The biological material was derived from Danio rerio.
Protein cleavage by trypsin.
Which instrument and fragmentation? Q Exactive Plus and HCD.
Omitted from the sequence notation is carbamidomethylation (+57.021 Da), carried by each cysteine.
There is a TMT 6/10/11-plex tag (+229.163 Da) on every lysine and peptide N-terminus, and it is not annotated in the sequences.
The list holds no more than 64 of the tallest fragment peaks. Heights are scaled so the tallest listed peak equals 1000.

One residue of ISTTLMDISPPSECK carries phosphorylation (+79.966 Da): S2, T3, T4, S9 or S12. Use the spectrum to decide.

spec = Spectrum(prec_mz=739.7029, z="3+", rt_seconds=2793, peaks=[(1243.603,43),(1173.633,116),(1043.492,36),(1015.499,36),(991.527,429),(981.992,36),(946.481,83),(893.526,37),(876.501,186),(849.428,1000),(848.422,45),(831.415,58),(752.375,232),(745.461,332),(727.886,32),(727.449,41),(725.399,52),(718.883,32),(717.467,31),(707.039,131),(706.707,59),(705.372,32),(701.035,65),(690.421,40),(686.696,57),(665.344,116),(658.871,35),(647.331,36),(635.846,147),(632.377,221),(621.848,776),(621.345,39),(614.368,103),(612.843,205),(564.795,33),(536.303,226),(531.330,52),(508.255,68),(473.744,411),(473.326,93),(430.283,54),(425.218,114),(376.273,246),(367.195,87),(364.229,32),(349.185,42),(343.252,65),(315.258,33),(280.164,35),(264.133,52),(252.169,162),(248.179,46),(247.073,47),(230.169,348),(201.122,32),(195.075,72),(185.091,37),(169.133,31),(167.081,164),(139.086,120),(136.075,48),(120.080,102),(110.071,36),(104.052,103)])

S9 carries the modification: ISTTLMDIS[+79.9663]PPSECK. The ion evidence from y(6) 2+ at 473.744, y(4) at 752.375 and y(5) at 849.428 matches a modified S9 and not a modification on S12. What is seen for b(4) at 632.377, b(5) at 745.461 and b(7) at 991.527 fits S9 and does not fit T4. Compatible with b(4) at 632.377, b(5) at 745.461 and b(7) at 991.527: S9. Not compatible: T3.

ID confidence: 0.99
Matched peaks: 849.428: y(5), 991.527: b(7), 473.744: y(6) 2+, 230.169: cleaved tag, 745.461: b(5), 376.273: y(1), 752.375: y(4), 536.303: y(2), 632.377: b(4), 876.501: b(6), 167.081: internal-PS-H2O, 707.039: p-H3PO4 3+, 665.344: y(3), 1173.633: b(9)-H3PO4, 425.218: y(5) 2+, 104.052: immonium M, 614.368: b(4)-H2O, 946.481: y(6), 508.255: y(7)-H3PO4 2+, 343.252: b(1), 831.415: y(5)-H2O, 430.283: b(2), 531.330: b(3), 247.073: internal-MD, 1243.603: y(9)-H3PO4, 727.449: b(5)-H2O, 185.091: internal-PS, 1015.499: y(7)-H3PO4, 647.331: y(3)-H2O, 564.795: y(8)-H3PO4 2+, 315.258: a(1), 717.467: a(5)